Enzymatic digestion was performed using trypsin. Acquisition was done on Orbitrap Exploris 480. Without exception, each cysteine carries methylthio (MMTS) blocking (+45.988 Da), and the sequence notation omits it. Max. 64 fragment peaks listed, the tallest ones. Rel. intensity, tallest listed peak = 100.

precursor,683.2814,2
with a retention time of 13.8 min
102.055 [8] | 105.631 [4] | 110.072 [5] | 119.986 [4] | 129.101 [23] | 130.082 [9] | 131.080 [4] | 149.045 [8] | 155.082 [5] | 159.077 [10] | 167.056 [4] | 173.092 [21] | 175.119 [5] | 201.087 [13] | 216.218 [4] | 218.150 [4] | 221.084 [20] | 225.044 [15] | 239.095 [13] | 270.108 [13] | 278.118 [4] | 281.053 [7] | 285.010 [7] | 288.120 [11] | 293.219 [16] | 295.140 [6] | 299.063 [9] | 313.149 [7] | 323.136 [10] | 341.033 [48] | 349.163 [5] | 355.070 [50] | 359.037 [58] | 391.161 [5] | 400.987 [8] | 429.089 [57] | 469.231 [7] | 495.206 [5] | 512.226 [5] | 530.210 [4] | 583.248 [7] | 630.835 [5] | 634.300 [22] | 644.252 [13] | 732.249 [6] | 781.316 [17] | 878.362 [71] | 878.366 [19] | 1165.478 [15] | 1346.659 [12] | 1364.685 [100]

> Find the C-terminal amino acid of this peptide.
Lysine, symbol K.

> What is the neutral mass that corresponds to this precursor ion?
1364.548 Da; that is (m/z − 1.00728) times 2.

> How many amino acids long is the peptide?
The peptide is 12 residues long.

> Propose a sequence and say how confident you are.
* EASAEPHNYCAK [99%]

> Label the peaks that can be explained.
102.055 a1 | 110.072 H immonium | 129.101 y1-H2O | 173.092 a2 | 201.087 b2 | 218.150 y2 | 270.108 b3-H2O | 288.120 b3 | 391.161 y6^2+ | 495.206 y8-H2O^2+ | 530.210 y4 | 583.248 y10^2+ | 644.252 y5 | 781.316 y6 | 878.366 y7 | 1165.478 y10